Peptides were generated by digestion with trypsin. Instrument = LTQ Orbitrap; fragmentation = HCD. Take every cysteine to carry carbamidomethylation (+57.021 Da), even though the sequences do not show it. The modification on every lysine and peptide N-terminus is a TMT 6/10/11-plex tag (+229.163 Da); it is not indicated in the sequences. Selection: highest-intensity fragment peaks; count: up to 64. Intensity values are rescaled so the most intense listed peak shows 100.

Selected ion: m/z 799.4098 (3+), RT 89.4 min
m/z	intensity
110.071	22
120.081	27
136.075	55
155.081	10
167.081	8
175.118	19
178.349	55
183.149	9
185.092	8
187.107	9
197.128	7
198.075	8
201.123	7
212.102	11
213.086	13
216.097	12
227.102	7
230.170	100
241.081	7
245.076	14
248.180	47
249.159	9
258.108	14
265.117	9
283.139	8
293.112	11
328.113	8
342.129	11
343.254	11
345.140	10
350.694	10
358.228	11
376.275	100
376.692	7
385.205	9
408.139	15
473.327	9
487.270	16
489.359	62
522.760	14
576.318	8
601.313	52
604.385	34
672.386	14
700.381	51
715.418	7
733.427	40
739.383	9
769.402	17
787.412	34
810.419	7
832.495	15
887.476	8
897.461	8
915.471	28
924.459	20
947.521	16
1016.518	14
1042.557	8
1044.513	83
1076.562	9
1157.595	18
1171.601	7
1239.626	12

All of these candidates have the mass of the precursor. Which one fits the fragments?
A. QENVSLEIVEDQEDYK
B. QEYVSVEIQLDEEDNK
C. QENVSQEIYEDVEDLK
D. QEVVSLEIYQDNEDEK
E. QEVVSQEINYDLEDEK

QENVSQEIYEDVEDLK, choice C. The b and y ions that match come to 6 for A, 3 for B, 16 for C, 3 for D and 3 for E.

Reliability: firm, 99%
Peak annotations: whole tag = 230.170; y1 = 376.275; b7 = 1044.513; y2 = 489.359; imm(Y) = 136.075; b3 = 601.313; b4 = 700.381; y4 = 733.427; b5 = 787.412; y3 = 604.385; b6 = 915.471; b8 = 1157.595; b5-H2O = 769.402; b2 = 487.270; y6 = 947.521; internal YED = 408.139; y5 = 832.495; a7 = 1016.518; internal QE = 258.108; a4 = 672.386; internal ED = 245.076; internal SQ = 216.097; y8 = 1239.626; b1 = 358.228; internal YE = 293.112; internal SQE = 345.140; y7 = 1076.562; internal YE-CO = 265.117; internal VS = 187.107; b6-H2O = 897.461; a6 = 887.476; y4-H2O = 715.418